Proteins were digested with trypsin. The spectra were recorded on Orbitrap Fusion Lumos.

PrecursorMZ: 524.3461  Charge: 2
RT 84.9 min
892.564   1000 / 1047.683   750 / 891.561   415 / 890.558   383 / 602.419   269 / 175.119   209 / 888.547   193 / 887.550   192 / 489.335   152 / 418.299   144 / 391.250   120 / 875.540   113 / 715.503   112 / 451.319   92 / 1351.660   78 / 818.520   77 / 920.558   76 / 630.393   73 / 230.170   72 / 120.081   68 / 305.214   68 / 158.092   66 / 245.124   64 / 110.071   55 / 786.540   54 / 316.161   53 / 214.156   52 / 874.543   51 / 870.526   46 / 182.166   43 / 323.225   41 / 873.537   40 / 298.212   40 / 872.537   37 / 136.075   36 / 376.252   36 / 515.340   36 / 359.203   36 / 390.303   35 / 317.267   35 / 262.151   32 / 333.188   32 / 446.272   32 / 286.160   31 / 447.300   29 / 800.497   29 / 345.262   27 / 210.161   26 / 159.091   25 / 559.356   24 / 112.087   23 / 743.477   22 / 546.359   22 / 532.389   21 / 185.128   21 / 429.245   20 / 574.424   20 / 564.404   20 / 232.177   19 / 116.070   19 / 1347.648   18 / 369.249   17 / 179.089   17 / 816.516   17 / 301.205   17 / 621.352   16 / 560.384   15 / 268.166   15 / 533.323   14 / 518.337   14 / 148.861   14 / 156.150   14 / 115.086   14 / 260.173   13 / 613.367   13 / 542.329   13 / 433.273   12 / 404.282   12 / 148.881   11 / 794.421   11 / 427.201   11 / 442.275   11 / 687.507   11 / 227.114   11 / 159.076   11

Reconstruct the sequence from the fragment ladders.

The precursor is at m/z 524.3461, its charge is 2+, and its neutral mass is 1046.678 Da.

Series: y; read from: C-terminus; start: water plus a proton (19.018):
y1 175.119: +156.101 = R
y2 262.151: +87.032 = S
y3 333.188: +71.037 = A
y4 446.272: +113.084 = L/I
y5 559.356: +113.084 = L/I
y6 630.393: +71.037 = A
Last y ion to whole peptide (MH+): 417.29 = L/I with the terminal +304.21

Beginning at a proton (1.007), read the b ions from the N-terminus:
b1 418.299: +417.292 = L/I with the terminal +304.21
b2 489.335: +71.036 = A
b3 602.419: +113.084 = L/I
b4 715.503: +113.084 = L/I
b5 786.540: +71.037 = A
Beyond the last b ion, up to the whole peptide (MH+, less water): 243.13 = possibly R + S (order not shown)

Matched peptide: (tmtpro)-LALLASR. Calculated mass: 1046.677 Da. The masses do not tell L from I, so that choice is not read from the ladders.

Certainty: 0.99
Assignments: 112.087 [Imm-R-NH3]; 158.092 [y1-NH3]; 175.119 [y1]; 245.124 [y2-NH3]; 262.151 [y2]; 298.212 [ALL internal]; 305.214 [tag ion]; 316.161 [y3-NH3]; 333.188 [y3]; 369.249 [ALLA internal]; 390.303 [a1]; 418.299 [b1]; 429.245 [y4-NH3]; 446.272 [y4]; 489.335 [b2]; 515.340 [precursor-H2O++]; 542.329 [y5-NH3]; 559.356 [y5]; 574.424 [a3]; 602.419 [b3]; 613.367 [y6-NH3]; 630.393 [y6]; 687.507 [a4]; 715.503 [b4]; 786.540 [b5]; 1047.683 [precursor]